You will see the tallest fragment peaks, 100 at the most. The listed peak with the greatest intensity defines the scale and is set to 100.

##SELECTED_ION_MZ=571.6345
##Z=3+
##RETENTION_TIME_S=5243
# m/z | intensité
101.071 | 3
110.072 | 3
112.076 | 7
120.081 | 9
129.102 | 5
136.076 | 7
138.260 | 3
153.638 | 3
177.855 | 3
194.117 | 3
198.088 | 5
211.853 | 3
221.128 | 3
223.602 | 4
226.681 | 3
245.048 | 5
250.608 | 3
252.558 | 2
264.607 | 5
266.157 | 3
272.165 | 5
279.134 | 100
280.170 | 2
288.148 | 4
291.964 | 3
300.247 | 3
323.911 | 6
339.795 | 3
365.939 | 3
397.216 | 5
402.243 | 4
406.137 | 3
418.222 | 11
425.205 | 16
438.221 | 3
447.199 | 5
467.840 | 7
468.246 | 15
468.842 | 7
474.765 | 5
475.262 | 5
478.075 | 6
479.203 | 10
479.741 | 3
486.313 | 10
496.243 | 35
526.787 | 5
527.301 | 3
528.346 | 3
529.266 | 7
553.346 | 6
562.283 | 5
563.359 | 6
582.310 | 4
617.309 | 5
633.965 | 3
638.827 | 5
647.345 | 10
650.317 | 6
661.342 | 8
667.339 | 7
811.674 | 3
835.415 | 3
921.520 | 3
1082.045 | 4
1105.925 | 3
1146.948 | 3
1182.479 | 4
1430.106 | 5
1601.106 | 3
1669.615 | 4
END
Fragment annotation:
* 279.134 = y2
* 288.148 = b2
* 425.205 = b3
* 496.243 = b4
* 650.317 = b6
* 418.222 = b8++
* 474.765 = b9++
* 582.310 = b11++
* 661.342 = b13++
* 617.309 = b12-NH3++
* 397.216 = a3
* 468.246 = a4
* 101.071 = imm(Q)
* 110.072 = imm(H)
* 136.076 = imm(Y)
* 475.262 = b9++ isotope
Suggested sequence: RMHAPGKGLSQSALPY, secure, 99%
Calculated mass: 1711.8828 Da; Explained intensity: 48%; Cleavages seen: 9 of 15; Protein: Small ribosomal subunit protein uS15 (RPS13, P62277); Organism: Homo sapiens; Observed mass: 1711.882 Da; Residues the ladder does not order: R1-M2, P5-G6, K7-G8, S10-Q11, S12-A13, P15-Y16

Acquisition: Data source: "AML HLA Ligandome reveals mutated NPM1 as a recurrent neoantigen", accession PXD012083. The sample was obtained from Homo sapiens. Conditions of this sample: material: peripheral blood mononuclear cells; clinical group: acute myeloid leukemia; extract: HLA-bound peptides (immunoprecipitation). Digestion enzyme: none used. The method of fragmentation was HCD.